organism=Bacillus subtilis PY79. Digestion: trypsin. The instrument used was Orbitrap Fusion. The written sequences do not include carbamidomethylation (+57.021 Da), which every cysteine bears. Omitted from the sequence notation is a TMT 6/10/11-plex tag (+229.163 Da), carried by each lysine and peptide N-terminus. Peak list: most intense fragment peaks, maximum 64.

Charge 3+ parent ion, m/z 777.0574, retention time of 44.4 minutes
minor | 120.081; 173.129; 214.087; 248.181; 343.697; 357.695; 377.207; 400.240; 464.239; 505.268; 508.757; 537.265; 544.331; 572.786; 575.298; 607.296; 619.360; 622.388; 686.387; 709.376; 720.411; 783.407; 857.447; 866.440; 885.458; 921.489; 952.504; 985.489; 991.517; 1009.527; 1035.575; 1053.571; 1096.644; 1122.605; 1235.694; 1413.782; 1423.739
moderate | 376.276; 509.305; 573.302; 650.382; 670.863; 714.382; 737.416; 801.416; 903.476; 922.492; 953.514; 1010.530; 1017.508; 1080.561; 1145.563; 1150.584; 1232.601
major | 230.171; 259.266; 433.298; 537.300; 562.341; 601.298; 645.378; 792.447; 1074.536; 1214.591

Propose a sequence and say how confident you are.
M[Oxidation]SHISTGGGASLEFM[Oxidation]EGK - 0.99

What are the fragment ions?
m/z 376.276: y(1)
m/z 433.298: y(2)
m/z 562.341: y(3)
m/z 709.376: y(4)
m/z 985.489: y(6)
m/z 377.207: b(1)
m/z 464.239: b(2)
m/z 601.298: b(3)
m/z 714.382: b(4)
m/z 357.695: b(4) 2+
m/z 801.416: b(5)
m/z 508.757: b(8) 2+
m/z 537.265: b(9) 2+
m/z 572.786: b(10) 2+
m/z 544.331: y(3)-H2O
m/z 645.378: y(4)-CH4SO
m/z 792.447: y(5)-CH4SO
m/z 921.489: y(6)-CH4SO
m/z 1080.561: y(7)-H2O
m/z 400.240: b(2)-CH4SO
m/z 537.300: b(3)-CH4SO
m/z 650.382: b(4)-CH4SO
m/z 737.416: b(5)-CH4SO
m/z 783.407: b(5)-H2O
m/z 952.504: b(8)-CH4SO
m/z 1009.527: b(9)-CH4SO
m/z 607.296: b(11)-H2O 2+
m/z 573.302: a(3)
m/z 686.387: a(4)
m/z 120.081: imm F
m/z 230.171: intact tag

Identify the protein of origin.
Phosphoglycerate kinase (pgk, P40924), residues 366 to 383.

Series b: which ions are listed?
b1, b2, b3, b4, b5, b8, b9 and b10.

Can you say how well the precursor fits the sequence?
That is an error of +0.3 ppm, since the calculated m/z is 777.0571.